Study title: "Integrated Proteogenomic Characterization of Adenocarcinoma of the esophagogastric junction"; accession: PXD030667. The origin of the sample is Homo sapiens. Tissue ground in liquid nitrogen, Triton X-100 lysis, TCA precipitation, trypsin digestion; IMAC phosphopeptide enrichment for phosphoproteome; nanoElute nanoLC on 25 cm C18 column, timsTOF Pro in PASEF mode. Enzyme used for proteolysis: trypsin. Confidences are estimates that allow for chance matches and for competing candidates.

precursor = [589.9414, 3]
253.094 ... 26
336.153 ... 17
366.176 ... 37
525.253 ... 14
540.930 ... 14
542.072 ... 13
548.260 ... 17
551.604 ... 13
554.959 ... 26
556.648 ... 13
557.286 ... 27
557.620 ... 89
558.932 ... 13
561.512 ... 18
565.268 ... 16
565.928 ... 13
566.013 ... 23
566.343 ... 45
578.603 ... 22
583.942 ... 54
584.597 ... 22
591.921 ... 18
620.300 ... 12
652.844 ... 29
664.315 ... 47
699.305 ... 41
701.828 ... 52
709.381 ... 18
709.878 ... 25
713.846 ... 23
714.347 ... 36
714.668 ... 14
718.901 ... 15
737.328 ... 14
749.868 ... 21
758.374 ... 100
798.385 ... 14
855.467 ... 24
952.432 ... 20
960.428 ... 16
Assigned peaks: 664.315 (y5); 952.432 (y7); 620.300 (y10(2+)); 701.828 (y11(2+)); 758.374 (y12(2+)); 551.604 (y13(3+)); 253.094 (b2); 366.176 (b3); 566.343 (y5-H3PO4); 652.844 (y11-H3PO4(2+)); 709.381 (y12-H3PO4(2+)); 749.868 (y12-NH3(2+)); 699.305 (b6-H2O); 798.385 (b7-H2O); 713.846 (b12-H3PO4(2+)); 557.286 (prec-H3PO4(3+)); 583.942 (prec-H2O(3+)); 709.878 (y12-H3PO4(2+) isotope); 714.347 (b12-H3PO4(2+) isotope)
Peptide call: DHLYSTVC[+57.0215]KPRS[+79.9663]PK
Assignment confidence: probable
Modified residues: carbamidomethylation on C8 and phosphorylation on S12
Mass error: -8.6 ppm
Backbone bonds with an ion: 6 of 13
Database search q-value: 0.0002
From protein: Transforming growth factor beta-1-induced transcript 1 protein (TGFB1I1, O43294)
Taxon: Homo sapiens
Order taken from the database: S5-V7, C8-K9, P10-K14